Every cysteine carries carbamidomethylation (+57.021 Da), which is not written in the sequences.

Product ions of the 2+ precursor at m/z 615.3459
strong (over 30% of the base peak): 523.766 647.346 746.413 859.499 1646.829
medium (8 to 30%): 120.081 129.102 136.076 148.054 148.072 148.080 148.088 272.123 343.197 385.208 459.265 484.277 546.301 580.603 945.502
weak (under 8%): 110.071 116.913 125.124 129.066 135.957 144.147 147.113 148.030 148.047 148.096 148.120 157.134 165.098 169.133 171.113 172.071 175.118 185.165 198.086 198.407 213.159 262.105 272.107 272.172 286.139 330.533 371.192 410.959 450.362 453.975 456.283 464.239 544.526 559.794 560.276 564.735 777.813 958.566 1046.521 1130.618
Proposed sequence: VGDVLVTSGLGGR
Confidence in the match: 99%
PTMs: none; Elemental formula: C52H92N16O18; Calculated mass: 1228.6776 Da; Precursor mass error: -0.2 ppm; Share of listed intensity explained: 53%; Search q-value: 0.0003; Order not fixed by the main ion series: G2-D3, G9-G12
Peak identities: 129.102 is a2, 171.113 is GL internal, 175.118 is y1, 185.165 is VL-CO internal, 213.159 is VL internal, 272.123 is b3, 343.197 is a4, 371.192 is b4, 385.208 is GDVL internal, 456.283 is a5, 459.265 is y5, 484.277 is b5, 546.301 is y6, 647.346 is y7, 746.413 is y8, 859.499 is y9, 958.566 is y10, 1130.618 is y12

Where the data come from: Peptides were generated by digestion with trypsin. The peptides were measured on Orbitrap Fusion Lumos. The peak lists were processed by MaxQuant, which moves fragments of known charge to their 1+ m/z.